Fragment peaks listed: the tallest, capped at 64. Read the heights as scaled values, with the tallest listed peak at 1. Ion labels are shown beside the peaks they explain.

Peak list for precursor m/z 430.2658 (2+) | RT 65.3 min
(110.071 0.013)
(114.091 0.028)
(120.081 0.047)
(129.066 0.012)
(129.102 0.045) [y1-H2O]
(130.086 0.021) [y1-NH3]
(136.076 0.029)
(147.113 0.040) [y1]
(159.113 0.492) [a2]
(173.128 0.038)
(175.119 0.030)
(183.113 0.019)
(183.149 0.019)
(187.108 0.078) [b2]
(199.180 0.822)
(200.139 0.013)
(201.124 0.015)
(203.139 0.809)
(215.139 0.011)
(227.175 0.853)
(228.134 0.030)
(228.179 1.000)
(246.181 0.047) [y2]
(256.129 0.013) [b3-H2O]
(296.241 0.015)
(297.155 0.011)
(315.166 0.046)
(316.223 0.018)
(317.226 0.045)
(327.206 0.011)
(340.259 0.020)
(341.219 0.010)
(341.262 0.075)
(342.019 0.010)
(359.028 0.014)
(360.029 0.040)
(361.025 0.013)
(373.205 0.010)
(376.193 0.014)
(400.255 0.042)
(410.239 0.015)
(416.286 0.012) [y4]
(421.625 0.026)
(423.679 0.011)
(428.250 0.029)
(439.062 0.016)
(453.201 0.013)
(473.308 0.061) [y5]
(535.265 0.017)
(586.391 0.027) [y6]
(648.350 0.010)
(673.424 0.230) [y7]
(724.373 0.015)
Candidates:
- SVSLGGIVK [strong]
Modifications: none
Elemental formula: C38H70N10O12
Share of listed intensity explained: 20%
From protein: Regulator of G-protein signaling 9 (RGS9, O46469)
Protein's organism: Bos taurus
Specificity: one end was not made by the enzyme
Residues the ladder does not order: S1-V2, G6-I7

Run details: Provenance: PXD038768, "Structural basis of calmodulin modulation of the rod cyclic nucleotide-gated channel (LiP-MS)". The sample was prepared from Bos taurus. Conditions of this sample: material: rod outer segment membranes. Proteins were subjected to digestion with trypsin. Acquisition: HCD on Orbitrap Exploris 480.